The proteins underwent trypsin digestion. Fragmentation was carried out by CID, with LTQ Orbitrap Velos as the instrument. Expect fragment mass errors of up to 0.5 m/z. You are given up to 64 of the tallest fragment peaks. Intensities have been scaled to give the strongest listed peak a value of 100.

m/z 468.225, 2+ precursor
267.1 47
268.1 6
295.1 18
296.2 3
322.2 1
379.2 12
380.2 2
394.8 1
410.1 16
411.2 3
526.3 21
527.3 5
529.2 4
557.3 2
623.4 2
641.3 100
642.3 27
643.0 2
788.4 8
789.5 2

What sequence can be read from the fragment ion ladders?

The precursor ion (m/z 468.225, charge 2+) has a neutral mass of 934.435 Da.

Here is the y series, read from the C-terminus and starting from water plus a proton (19.018):
y2 322.2: +303.2 = tentatively F + R, or M(+15.99) + R, order unknown
y3 379.2: +57.0 = G
y4 526.3: +147.1 = F
y5 641.3: +115.0 = D
y6 788.4: +147.1 = F
Remainder from the last y ion to MH+: 147.0 = F

b ions read from the N-terminal end; the starting point is a proton (1.007):
b2 295.1: +294.1 = tentatively F + F, or F + M(+15.99), or M + Y, or M(+15.99) + M(+15.99), order unknown
b3 410.1: +115.0 = D
b4 557.3: +147.2 = F
Subtract the last b ion from the whole peptide (MH+, less water): 360.1 = an unassigned stretch

Sequence with mass gaps: FFDFG<303.2>.

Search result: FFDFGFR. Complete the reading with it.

FR accounts for the 303.2 gap (calc. 303.170).
Whole peptide: calculated 934.434 Da, measured 934.435.

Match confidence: firm
Matched peaks:
267.1 → a2
295.1 → b2
322.2 → y2
379.2 → y3
380.2 → y3 13C
410.1 → b3
411.2 → b3 13C
526.3 → y4
527.3 → y4 13C
529.2 → a4
557.3 → b4
623.4 → y5-18
641.3 → y5
642.3 → y5 13C
788.4 → y6
789.5 → y6 13C